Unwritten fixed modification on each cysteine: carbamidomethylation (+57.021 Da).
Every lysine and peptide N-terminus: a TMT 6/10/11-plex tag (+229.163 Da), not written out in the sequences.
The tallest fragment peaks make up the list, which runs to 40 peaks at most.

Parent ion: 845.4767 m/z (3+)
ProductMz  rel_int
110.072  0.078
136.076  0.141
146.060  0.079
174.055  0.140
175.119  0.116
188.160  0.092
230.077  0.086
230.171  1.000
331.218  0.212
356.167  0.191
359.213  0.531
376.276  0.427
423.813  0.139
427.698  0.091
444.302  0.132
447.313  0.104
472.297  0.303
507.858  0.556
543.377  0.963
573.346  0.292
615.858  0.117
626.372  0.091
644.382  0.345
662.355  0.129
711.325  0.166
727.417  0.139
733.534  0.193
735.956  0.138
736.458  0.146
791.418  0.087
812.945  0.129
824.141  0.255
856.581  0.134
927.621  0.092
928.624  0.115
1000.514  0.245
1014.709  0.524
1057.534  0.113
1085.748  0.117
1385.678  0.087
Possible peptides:
#1 EITAM(ox)TGDGVNDAPALKK: 99%
Modified residues: oxidation on M5
Chemical formula: C101[13C]12H191N24[15N]3O35S
Mass error: +2.1 ppm
Bonds covered: 11 of 17
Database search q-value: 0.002
Peak assignments: 230.077: internal ND | 230.171: intact tag | 331.218: a1 | 359.213: b1 | 376.276: y1 | 423.813: y3^2 | 444.302: a2 | 472.297: b2 | 507.858: y5^2 | 543.377: y6^2 | 573.346: b3 | 626.372: b4-H2O | 644.382: b4 | 727.417: b5-CH4SO | 733.534: y2 | 735.956: y10^2 | 736.458: y10^2 iso1 | 791.418: b5 | 824.141: p-CH4SO^3 | 1000.514: b8-CH4SO | 1014.709: y5 | 1057.534: b9-CH4SO | 1085.748: y6 | 1385.678: b12-CH4SO

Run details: In terms of species, the sample is from Mus musculus. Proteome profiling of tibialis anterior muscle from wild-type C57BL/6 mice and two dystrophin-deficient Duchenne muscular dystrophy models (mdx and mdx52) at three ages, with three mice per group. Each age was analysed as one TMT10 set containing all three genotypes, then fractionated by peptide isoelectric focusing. Sample conditions: strain: C57BL/6 background; material: tibialis anterior muscle; health: mixed: healthy and Duchenne muscular dystrophy models; time: 80 weeks of age; multiplexed genotypes: wild type, mdx, mdx52 (3 mice each); fraction: IEF fraction 48. The protease used was trypsin. Mass spectrometer: Q Exactive. Fragmentation method: HCD.